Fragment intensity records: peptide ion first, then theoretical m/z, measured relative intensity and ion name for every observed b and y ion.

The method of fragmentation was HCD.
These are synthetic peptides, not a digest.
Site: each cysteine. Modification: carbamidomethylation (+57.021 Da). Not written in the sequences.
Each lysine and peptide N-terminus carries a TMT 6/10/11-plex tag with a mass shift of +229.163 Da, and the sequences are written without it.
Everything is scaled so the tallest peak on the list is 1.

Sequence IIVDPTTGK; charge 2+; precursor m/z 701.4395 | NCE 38
343.254,0.67 (b1)
366.726,0.01 (y5^2+)
376.276,0.12 (y1)
433.297,0.17 (y2)
456.338,0.45 (b2)
534.345,0.13 (y3)
555.407,0.17 (b3)
635.393,0.05 (y4)
670.434,0.71 (b4)
732.445,1.00 (y5)
847.472,0.12 (y6)
868.534,0.01 (b6)
946.541,0.08 (y7)
1059.625,0.08 (y8)

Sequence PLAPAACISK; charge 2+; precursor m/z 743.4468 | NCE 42
327.223,0.09 (b1)
376.276,0.25 (y1)
440.307,1.00 (b2)
463.308,0.35 (y2)
511.344,0.66 (b3)
576.392,0.12 (y3)
608.397,0.03 (b4)
679.434,0.10 (b5)
736.422,0.16 (y4)
750.471,0.06 (b6)
807.460,0.12 (y5)
878.497,0.05 (y6)
910.502,0.07 (b7)
975.549,0.38 (y7)
1023.586,0.02 (b8)
1046.587,0.09 (y8)
1159.671,0.02 (y9)

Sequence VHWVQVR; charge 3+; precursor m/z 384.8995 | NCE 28
175.119,0.10 (y1)
233.652,0.19 (b2^2+)
274.187,0.08 (y2)
326.692,0.32 (b3^2+)
329.239,0.39 (b1)
344.200,0.05 (y5^2+)
376.226,0.06 (b4^2+)
402.246,0.64 (y3)
412.730,0.04 (y6^2+)
440.256,0.05 (b5^2+)
466.298,1.00 (b2)
501.314,0.69 (y4)
652.377,0.06 (b3)
687.394,0.24 (y5)
751.445,0.02 (b4)